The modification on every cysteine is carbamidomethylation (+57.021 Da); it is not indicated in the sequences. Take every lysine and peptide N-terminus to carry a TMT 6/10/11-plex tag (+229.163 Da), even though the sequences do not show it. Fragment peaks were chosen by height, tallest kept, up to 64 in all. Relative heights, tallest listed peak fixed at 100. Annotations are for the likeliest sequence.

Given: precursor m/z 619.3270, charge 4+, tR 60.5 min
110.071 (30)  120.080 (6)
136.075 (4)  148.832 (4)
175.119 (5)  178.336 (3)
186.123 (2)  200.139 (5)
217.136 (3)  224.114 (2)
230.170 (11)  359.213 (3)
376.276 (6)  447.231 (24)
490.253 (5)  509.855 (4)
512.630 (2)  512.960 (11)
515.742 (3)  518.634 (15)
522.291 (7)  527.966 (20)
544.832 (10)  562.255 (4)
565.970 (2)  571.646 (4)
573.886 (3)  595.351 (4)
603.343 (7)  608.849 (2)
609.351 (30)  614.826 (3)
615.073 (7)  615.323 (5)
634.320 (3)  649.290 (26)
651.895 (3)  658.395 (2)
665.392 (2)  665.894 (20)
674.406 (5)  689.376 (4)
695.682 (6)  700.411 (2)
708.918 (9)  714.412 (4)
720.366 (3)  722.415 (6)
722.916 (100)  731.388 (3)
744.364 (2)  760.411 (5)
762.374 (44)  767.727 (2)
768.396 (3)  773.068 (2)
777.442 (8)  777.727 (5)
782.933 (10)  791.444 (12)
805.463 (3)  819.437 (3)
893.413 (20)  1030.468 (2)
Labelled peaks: {"immonium H": 110.071, "y_1": 175.119, "intact tag": 230.170, "b_1": 359.213, "y_4": 447.231, "b_2": 490.253, "y_9^2+": 515.742, "b_9^3+": 527.966, "b_5^2+": 544.832, "y_5": 562.255, "b_10^3+": 571.646, "b_3": 603.343, "b_6^2+": 609.351, "prec-H2O^4+": 614.826, "prec-NH3^4+": 615.073, "prec-NH3^4+ M+1": 615.323, "y_6": 649.290, "b_7^2+": 665.894, "b_8^2+": 722.916, "y_7-H2O": 744.364, "y_7": 762.374, "b_9-NH3^2+": 782.933, "b_9^2+": 791.444, "y_8": 893.413, "y_9": 1030.468}
ID: EMLQKELNHMLSDTGNR, near certain, 99%
Mods: only the fixed ones | Formula: C98[13C]8H178N28[15N]2O33S2 | Calculated mass: 2473.2823 Da | Share of listed intensity explained: 71% | Bonds covered: 13 of 16 | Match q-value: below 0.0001 | Taxon: Homo sapiens | Neutral mass: 2473.279 Da

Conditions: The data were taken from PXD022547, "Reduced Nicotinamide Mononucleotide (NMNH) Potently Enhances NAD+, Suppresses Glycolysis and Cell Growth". This one is from Homo sapiens. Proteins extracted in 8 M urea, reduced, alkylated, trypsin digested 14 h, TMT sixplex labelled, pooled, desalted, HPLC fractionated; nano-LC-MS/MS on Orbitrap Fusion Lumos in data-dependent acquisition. Experimental condition: material: cultured cells. The proteins were cleaved with trypsin. Instrument = Orbitrap Fusion Lumos; fragmentation = HCD.